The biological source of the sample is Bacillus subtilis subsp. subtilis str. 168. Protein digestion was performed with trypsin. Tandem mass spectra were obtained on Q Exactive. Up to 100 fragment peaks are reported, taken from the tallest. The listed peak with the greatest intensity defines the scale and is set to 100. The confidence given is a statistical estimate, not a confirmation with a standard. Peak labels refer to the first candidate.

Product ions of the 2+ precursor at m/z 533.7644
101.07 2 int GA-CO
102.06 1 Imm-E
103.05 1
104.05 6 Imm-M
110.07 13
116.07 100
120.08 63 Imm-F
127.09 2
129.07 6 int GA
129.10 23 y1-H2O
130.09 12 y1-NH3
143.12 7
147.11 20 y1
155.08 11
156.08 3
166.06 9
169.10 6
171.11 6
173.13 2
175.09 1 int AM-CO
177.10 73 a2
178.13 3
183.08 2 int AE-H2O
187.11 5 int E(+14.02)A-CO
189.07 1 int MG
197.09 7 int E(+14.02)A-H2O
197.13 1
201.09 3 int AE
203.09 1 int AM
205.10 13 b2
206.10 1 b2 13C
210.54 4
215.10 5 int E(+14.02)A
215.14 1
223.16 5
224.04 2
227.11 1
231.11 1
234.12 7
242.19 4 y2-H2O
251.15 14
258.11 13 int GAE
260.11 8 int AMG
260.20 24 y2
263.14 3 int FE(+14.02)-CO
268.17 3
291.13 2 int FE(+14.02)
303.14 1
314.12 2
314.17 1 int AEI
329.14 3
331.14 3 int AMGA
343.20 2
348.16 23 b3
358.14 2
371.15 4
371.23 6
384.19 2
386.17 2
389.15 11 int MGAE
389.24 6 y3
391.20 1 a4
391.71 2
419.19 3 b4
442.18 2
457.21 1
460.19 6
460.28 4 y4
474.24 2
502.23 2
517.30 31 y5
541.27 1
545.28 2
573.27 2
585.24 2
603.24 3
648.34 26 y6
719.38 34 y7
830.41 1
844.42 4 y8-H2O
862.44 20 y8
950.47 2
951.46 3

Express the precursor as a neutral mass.
1065.514 Da = 2 × (m/z − 1.00728).

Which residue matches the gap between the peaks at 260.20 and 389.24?
Between the peaks lies a gap of 129.04, matching glutamate (E), for which the residue mass is 129.04.

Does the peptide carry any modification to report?
Yes: methylation on E3.

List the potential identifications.
1. GFE(+14.02)AMGAEIK, probability 90%

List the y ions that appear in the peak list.
y1, y2, y3, y4, y5, y6, y7 and y8.